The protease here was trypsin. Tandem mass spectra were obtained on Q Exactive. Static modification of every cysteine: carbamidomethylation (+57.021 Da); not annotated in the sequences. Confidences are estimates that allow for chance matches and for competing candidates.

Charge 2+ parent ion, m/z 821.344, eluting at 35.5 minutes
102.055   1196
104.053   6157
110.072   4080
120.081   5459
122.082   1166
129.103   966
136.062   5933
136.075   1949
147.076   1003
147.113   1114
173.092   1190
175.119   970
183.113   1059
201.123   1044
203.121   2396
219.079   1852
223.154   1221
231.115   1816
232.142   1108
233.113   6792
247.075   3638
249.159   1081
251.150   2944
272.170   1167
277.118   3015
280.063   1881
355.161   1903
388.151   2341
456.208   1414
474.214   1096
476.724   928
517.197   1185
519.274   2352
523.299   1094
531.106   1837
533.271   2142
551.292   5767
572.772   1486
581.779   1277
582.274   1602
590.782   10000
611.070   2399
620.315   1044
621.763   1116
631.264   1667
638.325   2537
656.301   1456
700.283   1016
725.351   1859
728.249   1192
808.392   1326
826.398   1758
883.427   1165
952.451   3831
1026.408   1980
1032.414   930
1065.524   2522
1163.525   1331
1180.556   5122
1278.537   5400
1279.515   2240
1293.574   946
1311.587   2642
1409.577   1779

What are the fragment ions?
Imm-M: 104.053
Imm-H: 110.072
internal LS-H2O: 183.113
internal LS: 201.123
internal MV-CO: 203.121
internal DM-CO: 219.079
a2: 223.154
internal MV: 231.115
y2: 233.113
internal DM: 247.075
b2: 251.150
b10-H3PO4++: 476.724
b10-NH3++: 517.197
a5: 523.299
b11-H3PO4++: 533.271
b5: 551.292
b12-H3PO4++: 590.782
b6-H2O: 620.315
b12-NH3++: 631.264
b6: 638.325
b13-H3PO4++: 656.301
b7: 725.351
b8-H2O: 808.392
b8: 826.398
b9: 883.427
b10-H3PO4: 952.451
b10-H2O: 1032.414
b11-H3PO4: 1065.524
b12-H3PO4: 1180.556
b12: 1278.537
y13-H3PO4: 1293.574
b13-H3PO4: 1311.587
b13: 1409.577

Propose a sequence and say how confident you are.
{"HLSNVSSTGS(ph)IDMVD": "highly likely"}

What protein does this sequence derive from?
Microtubule-associated protein tau (MAPT, P10636), residues 724 to 738.

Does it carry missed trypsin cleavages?
The peptide contains none.